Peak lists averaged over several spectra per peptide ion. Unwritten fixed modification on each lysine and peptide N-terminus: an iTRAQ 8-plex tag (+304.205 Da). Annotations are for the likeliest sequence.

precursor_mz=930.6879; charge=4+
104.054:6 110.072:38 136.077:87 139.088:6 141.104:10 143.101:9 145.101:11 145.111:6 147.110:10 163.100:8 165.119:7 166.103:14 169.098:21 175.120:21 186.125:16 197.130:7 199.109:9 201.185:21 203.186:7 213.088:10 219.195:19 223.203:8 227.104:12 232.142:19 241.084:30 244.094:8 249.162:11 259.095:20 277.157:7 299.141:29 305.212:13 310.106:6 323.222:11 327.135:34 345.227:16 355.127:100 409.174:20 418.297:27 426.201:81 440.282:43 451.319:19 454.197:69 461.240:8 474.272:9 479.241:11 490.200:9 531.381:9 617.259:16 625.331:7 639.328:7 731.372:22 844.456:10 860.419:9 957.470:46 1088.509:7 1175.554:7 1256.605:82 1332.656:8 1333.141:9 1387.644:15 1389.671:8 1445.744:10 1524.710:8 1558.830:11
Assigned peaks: {"y1": 175.12, "y3": 345.23, "y4": 474.27, "y7": 731.37, "y8": 860.42, "y9": 957.47, "y9++": 479.24, "y10": 1088.51, "y12": 1256.61, "y13": 1387.64, "y14": 1524.71, "internal-VYY": 426.20, "internal-YYY": 490.20, "imm. M": 104.05, "imm. H": 110.07, "imm. Y": 136.08, "intact tag": 305.21}
Possible identities:
1. Q[-17.0265]ENVYYYITTLNENYHMPAMPEGAEEGIR (confidence 0.90)
Mods: cyclisation to pyroglutamate on Q1 | Stretches of unproven order: Q1-Y15, P18-A19, G23-E25, G27-I28

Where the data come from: Sample from Escherichia coli. The fragmentation method was HCD.